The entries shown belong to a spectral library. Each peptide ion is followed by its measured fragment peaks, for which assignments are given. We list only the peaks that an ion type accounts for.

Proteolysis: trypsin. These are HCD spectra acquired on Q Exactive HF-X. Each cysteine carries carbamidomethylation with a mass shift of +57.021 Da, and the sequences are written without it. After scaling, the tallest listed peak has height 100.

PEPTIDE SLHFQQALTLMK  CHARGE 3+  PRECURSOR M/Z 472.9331
(101.073 : 32) = imm. Q
(104.055 : 19) = imm. M
(110.073 : 35) = imm. H
(120.083 : 70) = imm. F
(129.104 : 35) = y_1-H2O
(130.088 : 22) = y_1-NH3
(147.115 : 51) = y_1
(157.136 : 7) = int AL-CO
(173.131 : 40) = a_2
(185.131 : 5) = int AL
(187.147 : 24) = int LT-CO
(197.131 : 18) = int LT-H2O
(201.126 : 9) = b_2
(215.142 : 40) = int LT
(251.154 : 9) = int LH
(260.146 : 10) = y_2-H2O
(268.169 : 7) = int ALT-H2O
(276.138 : 6) = int FQ
(278.157 : 79) = y_2
(285.138 : 15) = int HF
(286.181 : 5) = int ALT
(298.156 : 6) = b_5-H2O^2+
(298.651 : 8) = b_5-NH3^2+
(307.163 : 33) = b_5^2+
(310.217 : 23) = int LTL-H2O
(320.175 : 16) = b_3-H2O
(328.228 : 9) = int LTL
(338.186 : 49) = b_3
(362.679 : 17) = b_6-NH3^2+
(371.193 : 15) = b_6^2+
(391.243 : 35) = y_3
(398.194 : 5) = b_7-NH3^2+
(406.713 : 6) = b_7^2+
(413.198 : 13) = int HFQ
(457.262 : 6) = a_4
(485.258 : 22) = b_4
(492.291 : 100) = y_4
(541.258 : 5) = int HFQQ
(585.322 : 5) = a_5
(587.367 : 9) = y_5-H2O
(600.325 : 5) = y_10-NH3^2+
(605.377 : 78) = y_5
(613.317 : 42) = b_5
(658.399 : 10) = y_6-H2O
(676.415 : 38) = y_6
(724.352 : 8) = b_6-NH3
(741.377 : 24) = b_6
(787.450 : 9) = y_7-NH3
(795.388 : 13) = b_7-NH3
(812.414 : 20) = b_7
Confidence: 99%